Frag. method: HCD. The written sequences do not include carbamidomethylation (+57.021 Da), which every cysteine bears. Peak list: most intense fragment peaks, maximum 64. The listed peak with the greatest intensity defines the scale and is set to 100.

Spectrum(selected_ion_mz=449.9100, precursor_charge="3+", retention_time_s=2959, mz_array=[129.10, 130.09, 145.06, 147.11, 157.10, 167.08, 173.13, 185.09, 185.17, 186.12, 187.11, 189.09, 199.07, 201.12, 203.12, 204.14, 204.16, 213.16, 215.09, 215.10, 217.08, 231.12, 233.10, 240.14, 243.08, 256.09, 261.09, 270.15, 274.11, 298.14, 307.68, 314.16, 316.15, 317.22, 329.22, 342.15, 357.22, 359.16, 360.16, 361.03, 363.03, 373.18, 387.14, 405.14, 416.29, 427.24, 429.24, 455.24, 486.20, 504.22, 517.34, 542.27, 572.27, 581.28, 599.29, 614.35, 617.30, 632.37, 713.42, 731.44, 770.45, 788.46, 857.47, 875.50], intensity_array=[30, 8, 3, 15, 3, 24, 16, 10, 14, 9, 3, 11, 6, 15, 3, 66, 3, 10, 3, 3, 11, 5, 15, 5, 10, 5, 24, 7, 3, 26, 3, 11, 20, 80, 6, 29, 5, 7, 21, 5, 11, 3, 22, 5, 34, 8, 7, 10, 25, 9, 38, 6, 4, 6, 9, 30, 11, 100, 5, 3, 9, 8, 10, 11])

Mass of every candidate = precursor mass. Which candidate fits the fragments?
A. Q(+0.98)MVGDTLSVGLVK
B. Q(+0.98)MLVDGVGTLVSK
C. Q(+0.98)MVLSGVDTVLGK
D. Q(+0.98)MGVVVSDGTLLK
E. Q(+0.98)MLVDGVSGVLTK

Choice C, Q(+0.98)MVLSGVDTVLGK.

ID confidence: 0.90
Peak annotations: 147.11: y1 | 204.14: y2 | 317.22: y3 | 416.29: y4 | 517.34: y5 | 632.37: y6 | 731.44: y7 | 788.46: y8 | 875.50: y9 | 261.09: b2 | 360.16: b3 | 617.30: b6 | 129.10: y1-18 | 130.09: y1-17 | 186.12: y2-18 | 187.11: y2-17 | 614.35: y6-18 | 307.68: y6-18^2 | 713.42: y7-18 | 357.22: y7-18^2 | 770.45: y8-18 | 243.08: b2-18 | 342.15: b3-18 | 455.24: b4-18 | 542.27: b5-18 | 599.29: b6-18 | 233.10: a2 | 145.06: int SG | 157.10: int GV | 173.13: int LS-28 | 185.17: int VL-28 | 189.09: int DT-28 | 199.07: int DT-18 | 201.12: int LS | 203.12: int MV-28 | 213.16: int VL | 215.10: int VD | 217.08: int DT | 231.12: int MV | 298.14: int VDT-18 | 316.15: int VDT | 373.18: int GVDT | 429.24: int DTVL